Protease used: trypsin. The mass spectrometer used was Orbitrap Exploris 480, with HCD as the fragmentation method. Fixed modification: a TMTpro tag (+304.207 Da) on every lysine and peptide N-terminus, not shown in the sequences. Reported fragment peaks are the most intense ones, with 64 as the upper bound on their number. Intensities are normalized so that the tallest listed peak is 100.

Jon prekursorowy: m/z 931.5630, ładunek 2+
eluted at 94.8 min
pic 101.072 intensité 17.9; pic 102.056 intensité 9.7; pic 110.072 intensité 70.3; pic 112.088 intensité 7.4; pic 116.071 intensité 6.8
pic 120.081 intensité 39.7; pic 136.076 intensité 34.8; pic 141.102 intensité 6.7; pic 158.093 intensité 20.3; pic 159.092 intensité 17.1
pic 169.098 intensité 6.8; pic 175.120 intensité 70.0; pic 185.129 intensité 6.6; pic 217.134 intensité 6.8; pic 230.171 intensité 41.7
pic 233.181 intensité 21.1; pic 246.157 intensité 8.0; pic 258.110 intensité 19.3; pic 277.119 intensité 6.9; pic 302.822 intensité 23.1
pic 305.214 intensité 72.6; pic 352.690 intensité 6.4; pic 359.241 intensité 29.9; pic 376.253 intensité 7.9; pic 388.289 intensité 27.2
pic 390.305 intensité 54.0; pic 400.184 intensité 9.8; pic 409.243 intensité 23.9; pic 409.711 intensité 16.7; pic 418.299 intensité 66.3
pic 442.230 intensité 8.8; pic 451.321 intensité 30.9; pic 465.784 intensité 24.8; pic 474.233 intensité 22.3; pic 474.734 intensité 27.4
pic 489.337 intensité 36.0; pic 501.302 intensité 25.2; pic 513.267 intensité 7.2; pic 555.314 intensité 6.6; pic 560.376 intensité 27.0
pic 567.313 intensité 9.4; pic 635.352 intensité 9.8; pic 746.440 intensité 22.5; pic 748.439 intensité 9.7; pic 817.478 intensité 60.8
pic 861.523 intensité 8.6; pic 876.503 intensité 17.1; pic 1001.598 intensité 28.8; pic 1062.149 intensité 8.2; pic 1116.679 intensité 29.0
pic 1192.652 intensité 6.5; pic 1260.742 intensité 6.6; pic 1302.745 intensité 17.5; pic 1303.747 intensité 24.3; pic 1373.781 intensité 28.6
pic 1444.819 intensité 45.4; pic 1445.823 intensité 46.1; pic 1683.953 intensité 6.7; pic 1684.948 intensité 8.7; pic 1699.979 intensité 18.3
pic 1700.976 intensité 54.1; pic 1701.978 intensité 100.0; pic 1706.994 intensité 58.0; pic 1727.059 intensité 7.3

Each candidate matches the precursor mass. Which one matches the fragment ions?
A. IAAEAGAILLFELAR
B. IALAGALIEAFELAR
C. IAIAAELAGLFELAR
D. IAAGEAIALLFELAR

The peptide is IAAGEAIALLFELAR (D). Totals of matched b and y ions: 14 for A, 8 for B, 10 for C and 16 for D.

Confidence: almost certain
Identified fragments:
| m/z | ion |
|---|---|
| 175.120 | y(1)+ |
| 246.157 | y(2)+ |
| 359.241 | y(3)+ |
| 635.352 | y(5)+ |
| 748.439 | y(6)+ |
| 861.523 | y(7)+ |
| 1116.679 | y(10)+ |
| 1302.745 | y(12)+ |
| 1373.781 | y(13)+ |
| 1444.819 | y(14)+ |
| 418.299 | b(1)+ |
| 489.337 | b(2)+ |
| 560.376 | b(3)+ |
| 746.440 | b(5)+ |
| 817.478 | b(6)+ |
| 1001.598 | b(8)+ |
| 158.093 | y(1)-NH3+ |
| 390.305 | a(1)+ |
| 258.110 | int AGE |
| 102.056 | immonium E |
| 112.088 | immonium R-NH3 |
| 120.081 | immonium F |
| 305.214 | cleaved tag |
| 1303.747 | y(12)+ isotope |
| 1445.823 | y(14)+ isotope |